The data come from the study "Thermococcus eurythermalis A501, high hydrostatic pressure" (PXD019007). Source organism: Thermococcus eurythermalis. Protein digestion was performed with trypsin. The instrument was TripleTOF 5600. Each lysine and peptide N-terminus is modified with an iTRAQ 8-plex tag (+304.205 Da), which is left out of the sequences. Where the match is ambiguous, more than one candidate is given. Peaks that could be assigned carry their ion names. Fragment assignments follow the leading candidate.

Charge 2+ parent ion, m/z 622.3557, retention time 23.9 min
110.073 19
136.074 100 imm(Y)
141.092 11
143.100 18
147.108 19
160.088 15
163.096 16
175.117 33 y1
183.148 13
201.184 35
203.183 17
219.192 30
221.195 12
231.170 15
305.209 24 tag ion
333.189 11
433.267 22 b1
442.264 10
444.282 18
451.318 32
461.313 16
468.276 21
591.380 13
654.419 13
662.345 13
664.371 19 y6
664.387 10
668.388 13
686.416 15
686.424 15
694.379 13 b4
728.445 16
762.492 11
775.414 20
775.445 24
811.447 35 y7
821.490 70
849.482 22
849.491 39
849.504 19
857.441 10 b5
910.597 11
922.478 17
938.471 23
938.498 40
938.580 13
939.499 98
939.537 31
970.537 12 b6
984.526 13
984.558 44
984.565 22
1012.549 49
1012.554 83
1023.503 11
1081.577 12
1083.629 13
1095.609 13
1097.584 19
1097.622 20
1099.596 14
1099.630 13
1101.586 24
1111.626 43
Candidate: QFGGYLVR
How sure: 0.99
Other contenders: n/a
Molecular formula: C51[13C]7H90N15[15N]O14 | Precursor mass error: -4.8 ppm | Bond coverage: 6 of 7 | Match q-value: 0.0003 | From protein: Large ribosomal subunit protein uL18 (rpl18, A0A097QTI4) | Residues: 167-174 | Protein's organism: Thermococcus eurythermalis | Measured neutral mass: 1242.697 Da | Order not shown by the fragments: none